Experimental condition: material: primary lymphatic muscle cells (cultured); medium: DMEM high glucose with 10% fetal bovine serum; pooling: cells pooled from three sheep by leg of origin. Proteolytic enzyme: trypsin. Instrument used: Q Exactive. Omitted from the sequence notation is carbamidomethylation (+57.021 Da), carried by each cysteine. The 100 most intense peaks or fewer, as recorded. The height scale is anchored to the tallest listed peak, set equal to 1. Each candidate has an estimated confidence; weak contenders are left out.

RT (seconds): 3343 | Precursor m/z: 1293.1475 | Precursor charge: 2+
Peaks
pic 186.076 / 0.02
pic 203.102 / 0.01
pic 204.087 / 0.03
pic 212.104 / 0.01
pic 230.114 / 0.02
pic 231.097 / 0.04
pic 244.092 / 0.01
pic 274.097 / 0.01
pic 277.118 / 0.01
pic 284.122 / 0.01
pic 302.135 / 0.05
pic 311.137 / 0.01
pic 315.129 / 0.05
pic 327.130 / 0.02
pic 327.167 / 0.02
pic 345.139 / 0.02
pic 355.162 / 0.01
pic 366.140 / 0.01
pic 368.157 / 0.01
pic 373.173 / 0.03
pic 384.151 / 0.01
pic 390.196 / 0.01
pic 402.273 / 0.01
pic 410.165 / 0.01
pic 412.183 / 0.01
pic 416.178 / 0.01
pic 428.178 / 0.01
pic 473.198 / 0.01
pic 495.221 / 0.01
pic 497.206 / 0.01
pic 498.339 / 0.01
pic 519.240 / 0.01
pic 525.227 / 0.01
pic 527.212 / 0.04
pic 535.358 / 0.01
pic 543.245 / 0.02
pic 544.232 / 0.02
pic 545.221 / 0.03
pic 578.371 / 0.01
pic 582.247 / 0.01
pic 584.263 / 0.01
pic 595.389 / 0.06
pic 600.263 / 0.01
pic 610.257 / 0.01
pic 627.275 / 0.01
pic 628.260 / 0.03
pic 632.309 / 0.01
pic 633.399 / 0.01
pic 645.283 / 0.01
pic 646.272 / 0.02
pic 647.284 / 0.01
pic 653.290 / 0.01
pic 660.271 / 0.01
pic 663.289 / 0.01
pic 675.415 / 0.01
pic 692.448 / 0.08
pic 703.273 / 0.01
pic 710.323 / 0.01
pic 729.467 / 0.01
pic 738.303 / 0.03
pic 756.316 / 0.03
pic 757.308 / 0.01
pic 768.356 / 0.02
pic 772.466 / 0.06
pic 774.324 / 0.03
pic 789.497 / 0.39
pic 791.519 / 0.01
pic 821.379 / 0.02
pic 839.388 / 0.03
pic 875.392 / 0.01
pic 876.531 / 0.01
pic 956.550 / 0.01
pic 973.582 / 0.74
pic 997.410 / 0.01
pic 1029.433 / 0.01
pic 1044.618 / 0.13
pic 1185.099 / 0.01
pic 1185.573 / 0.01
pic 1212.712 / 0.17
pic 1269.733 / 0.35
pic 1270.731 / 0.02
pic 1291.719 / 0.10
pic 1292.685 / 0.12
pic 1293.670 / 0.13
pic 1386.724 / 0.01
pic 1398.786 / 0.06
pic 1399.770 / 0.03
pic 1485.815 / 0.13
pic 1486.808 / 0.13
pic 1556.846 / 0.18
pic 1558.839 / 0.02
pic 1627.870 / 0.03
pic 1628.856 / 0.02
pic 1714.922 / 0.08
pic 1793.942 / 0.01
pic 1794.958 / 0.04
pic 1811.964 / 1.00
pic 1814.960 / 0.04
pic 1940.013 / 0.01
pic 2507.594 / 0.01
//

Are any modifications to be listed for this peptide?
No modification to report.

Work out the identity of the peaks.
y19 (1811.964); y9 (973.582); y7 (789.497); y13 (1269.733); y16 (1556.846); y12 (1212.712); y15 (1485.815); y10 (1044.618); y15 isotope (1486.808); y6 (692.448); y18 (1714.922); y14 (1398.786); y7-NH3 (772.466); y5 (595.389); b3 (302.135); internal AAGD (315.129); b6-H2O (527.212); b2 (231.097); y19-NH3 (1794.958); b8 (774.324); y17 (1627.870); b7-H2O (628.260); b8-H2O (756.316); b4 (373.173); b6 (545.221); y13 isotope (1270.731); b7 (646.272); internal TQ (230.114); internal DTQ (345.139); internal PSAASE (543.245); internal DTQ-H2O (327.130); internal TQP (327.167); y19-H2O (1793.942); y20 (1940.013); b8-NH3 (757.308); b5-H2O (412.183); y4 (498.339); y8 (876.531); y5-NH3 (578.371); b3-H2O (284.122); internal AGD (244.092); y9-NH3 (956.550); b4-H2O (355.162); b11 (1029.433); y6-NH3 (675.415); a2 (203.102); internal TQ-H2O (212.104)

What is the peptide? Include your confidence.
TEAAGDTQPSAASEGPAAPSPPPPLLR [0.99]